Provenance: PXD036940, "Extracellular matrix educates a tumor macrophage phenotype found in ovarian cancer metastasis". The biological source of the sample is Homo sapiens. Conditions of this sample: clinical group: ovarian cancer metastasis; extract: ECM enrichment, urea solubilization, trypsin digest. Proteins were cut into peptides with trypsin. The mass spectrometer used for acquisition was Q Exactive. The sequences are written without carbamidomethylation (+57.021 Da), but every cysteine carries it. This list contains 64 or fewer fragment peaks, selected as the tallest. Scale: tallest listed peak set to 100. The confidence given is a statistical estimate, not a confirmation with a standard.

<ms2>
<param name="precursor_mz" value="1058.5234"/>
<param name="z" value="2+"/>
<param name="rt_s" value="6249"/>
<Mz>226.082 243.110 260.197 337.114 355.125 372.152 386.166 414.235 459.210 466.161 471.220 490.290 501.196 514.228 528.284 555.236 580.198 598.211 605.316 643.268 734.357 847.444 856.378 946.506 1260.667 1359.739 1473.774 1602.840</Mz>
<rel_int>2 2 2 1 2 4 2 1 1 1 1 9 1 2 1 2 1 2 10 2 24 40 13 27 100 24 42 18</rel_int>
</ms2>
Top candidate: [Carbamyl]-VENQENVSNLVIEDTELK
Reliability: 0.80
Other possibilities: other (confidence 0.20)
Neutral mass: 2115.032 Da
Fragment matches: internal-NQ 243.11, y2 260.20, internal-ENQ 372.15, b3 386.17, internal-VSNL 414.24, internal-IEDT 459.21, internal-QENV 471.22, y4 490.29, internal-ENQE 501.20, b4 514.23, y5 605.32, b5 643.27, y6 734.36, y7 847.44, b7 856.38, y8 946.51, y11 1260.67, y12 1359.74, y13 1473.77, y14 1602.84